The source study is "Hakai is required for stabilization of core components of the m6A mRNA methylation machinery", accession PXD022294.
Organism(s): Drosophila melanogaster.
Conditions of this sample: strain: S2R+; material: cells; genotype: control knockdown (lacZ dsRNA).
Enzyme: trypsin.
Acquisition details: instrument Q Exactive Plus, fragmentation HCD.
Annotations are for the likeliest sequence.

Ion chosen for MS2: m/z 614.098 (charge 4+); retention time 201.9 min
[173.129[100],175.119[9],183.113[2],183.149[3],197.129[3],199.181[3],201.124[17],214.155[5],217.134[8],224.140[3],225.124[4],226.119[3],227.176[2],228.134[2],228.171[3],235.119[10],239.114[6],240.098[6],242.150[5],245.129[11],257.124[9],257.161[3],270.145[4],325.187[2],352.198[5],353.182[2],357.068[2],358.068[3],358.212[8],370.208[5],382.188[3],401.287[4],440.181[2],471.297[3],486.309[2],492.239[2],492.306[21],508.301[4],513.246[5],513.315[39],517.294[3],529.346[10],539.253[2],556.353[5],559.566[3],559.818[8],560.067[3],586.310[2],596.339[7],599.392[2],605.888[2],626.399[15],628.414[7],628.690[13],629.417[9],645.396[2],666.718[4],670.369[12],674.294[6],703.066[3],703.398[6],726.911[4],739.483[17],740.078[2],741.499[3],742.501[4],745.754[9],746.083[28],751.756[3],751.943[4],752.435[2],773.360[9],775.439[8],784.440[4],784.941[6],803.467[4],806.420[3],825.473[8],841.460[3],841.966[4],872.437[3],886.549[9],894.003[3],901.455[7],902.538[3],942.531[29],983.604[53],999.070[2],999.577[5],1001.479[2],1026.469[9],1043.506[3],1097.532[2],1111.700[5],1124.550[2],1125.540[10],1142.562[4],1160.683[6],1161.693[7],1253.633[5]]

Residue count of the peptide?
The peptide is 20 residues long.

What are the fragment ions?
* 173.129 = a2
* 175.119 = y1
* 183.113 = b2-H2O
* 199.181 = int II-CO
* 201.124 = b2
* 214.155 = int LQ-CO
* 217.134 = int PF-CO
* 226.119 = int PQ
* 227.176 = int II
* 228.171 = int VK
* 235.119 = int PH
* 242.150 = int LQ
* 245.129 = int PF
* 257.124 = int QQ
* 257.161 = y4²⁺
* 358.212 = int PFI
* 370.208 = int LQQ
* 382.188 = int PHF
* 440.181 = int FYE
* 471.297 = int PFII
* 486.309 = int KPFI
* 492.306 = y8²⁺
* 513.315 = y4
* 539.253 = int FYEV
* 556.353 = y9²⁺
* 596.339 = y14³⁺
* 605.888 = y10²⁺
* 626.399 = y5
* 628.690 = y15³⁺
* 674.294 = int PHFYE
* 739.483 = y6
* 751.756 = y18³⁺
* 751.943 = y12²⁺
* 773.360 = int PHFYEV
* 825.473 = y13²⁺
* 886.549 = y7
* 894.003 = y14²⁺
* 942.531 = y15²⁺
* 983.604 = y8
* 999.070 = y16²⁺
* 999.577 = y16²⁺ iso1
* 1097.532 = b9-NH3
* 1111.700 = y9

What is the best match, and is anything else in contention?
SLQQIPHFYEVKPFIIPQLR
How sure: 99%
Could also be: none close

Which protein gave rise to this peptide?
Integrator complex subunit 1 (IntS1, Q9W1C5), residues 963 to 982.

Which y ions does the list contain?
y1, y4, y5, y6, y7, y8, y9, y10, y12, y13, y14, y15, y16 and y18.